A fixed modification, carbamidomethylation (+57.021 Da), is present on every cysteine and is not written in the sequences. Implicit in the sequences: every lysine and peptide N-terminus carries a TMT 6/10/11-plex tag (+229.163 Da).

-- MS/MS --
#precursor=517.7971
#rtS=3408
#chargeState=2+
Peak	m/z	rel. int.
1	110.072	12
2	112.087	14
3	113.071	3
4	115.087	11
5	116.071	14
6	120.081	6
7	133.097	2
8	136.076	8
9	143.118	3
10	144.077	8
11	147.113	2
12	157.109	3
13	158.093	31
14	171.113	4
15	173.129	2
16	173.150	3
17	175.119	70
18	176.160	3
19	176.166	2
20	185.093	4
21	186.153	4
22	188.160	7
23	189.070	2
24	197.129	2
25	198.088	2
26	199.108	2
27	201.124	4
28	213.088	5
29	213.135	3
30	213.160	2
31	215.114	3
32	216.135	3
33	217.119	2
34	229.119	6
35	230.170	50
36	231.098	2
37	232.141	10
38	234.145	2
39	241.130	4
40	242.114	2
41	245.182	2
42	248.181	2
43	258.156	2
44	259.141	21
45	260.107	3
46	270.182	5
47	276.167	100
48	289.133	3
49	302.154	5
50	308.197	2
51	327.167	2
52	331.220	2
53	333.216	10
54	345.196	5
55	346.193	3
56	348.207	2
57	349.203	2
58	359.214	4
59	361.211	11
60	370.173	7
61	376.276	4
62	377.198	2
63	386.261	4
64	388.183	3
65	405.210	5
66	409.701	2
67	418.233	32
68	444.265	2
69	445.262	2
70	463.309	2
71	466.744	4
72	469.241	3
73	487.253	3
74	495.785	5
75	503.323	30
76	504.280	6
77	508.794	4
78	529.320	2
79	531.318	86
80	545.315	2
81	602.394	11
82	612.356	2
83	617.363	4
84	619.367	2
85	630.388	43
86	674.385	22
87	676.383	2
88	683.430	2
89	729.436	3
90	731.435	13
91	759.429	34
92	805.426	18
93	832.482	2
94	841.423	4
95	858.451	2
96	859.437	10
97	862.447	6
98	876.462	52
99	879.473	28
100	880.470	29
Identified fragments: y1 +R (175.119), y2 +T (276.167), y3 +E (405.210), y4 +V (504.280), y5 +L (617.363), y6 +G (674.385), b1 +M (361.211), b2 +G (418.233), b3 +L (531.318), b4 +V (630.388), b5 +E (759.429), y1-H2O (157.109), y1-NH3 (158.093), y2-H2O (258.156), y2-NH3 (259.141), y3-NH3 (388.183), y4-NH3 (487.253), a1 (333.216), a3 (503.323), a4 (602.394), a5 (731.435), p-H2O++ (508.794), int. GL-CO (143.118), int. GL (171.113), int. VE-CO (201.124), int. ET-H2O (213.088), int. LV (213.160), int. VE (229.119), int. ET (231.098), int. GLV (270.182), Imm-R-NH3 (112.087), cleaved tag (230.170)
Sequences that fit:
  MGLVETR (confident)
Theoretical neutral mass: 1033.5793 Da; Mass error: +0.3 ppm; Backbone bonds with an ion: 6 of 6; Protein's organism: Drosophila melanogaster; Observed mass: 1033.580 Da; Residues whose order the peaks leave open: none

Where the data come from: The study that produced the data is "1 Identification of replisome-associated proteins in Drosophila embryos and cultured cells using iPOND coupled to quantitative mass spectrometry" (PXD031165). The sample was sourced from Drosophila melanogaster. The sample: extract: iPOND streptavidin pull-down of EdU-labelled nascent chromatin; multiplexed conditions: EdU pulse and thymidine chase replicates. Enzymatic digestion was performed using trypsin. Frag. method: HCD.